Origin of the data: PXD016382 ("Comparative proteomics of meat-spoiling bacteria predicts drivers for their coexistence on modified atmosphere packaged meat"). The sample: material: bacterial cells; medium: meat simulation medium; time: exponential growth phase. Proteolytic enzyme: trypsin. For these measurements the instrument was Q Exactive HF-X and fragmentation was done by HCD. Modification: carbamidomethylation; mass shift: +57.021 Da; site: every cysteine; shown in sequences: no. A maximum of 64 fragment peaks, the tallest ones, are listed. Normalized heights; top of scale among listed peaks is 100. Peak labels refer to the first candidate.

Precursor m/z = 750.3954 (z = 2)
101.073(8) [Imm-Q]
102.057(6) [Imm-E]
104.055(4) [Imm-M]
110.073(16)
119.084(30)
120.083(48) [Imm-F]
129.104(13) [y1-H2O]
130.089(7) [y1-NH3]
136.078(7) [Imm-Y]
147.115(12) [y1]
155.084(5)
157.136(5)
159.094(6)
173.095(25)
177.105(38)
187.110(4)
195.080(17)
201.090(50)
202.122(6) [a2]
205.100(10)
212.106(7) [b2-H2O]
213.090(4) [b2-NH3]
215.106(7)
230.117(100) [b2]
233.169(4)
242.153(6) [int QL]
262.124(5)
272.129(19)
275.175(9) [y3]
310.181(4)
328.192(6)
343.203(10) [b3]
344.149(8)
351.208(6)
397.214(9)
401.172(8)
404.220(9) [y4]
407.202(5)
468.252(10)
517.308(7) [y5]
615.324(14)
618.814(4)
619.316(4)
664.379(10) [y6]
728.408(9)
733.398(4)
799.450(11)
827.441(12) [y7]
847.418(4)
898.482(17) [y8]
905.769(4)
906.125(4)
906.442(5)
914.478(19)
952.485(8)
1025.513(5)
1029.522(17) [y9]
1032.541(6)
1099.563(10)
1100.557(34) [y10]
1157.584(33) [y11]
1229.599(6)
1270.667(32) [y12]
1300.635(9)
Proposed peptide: TQLGAMAYFIEGAK, very strong
Modifications: none
Elemental formula: C68H106N16O20S
Precursor mass error: +18.2 ppm
Backbone bonds with an ion: 11 of 13
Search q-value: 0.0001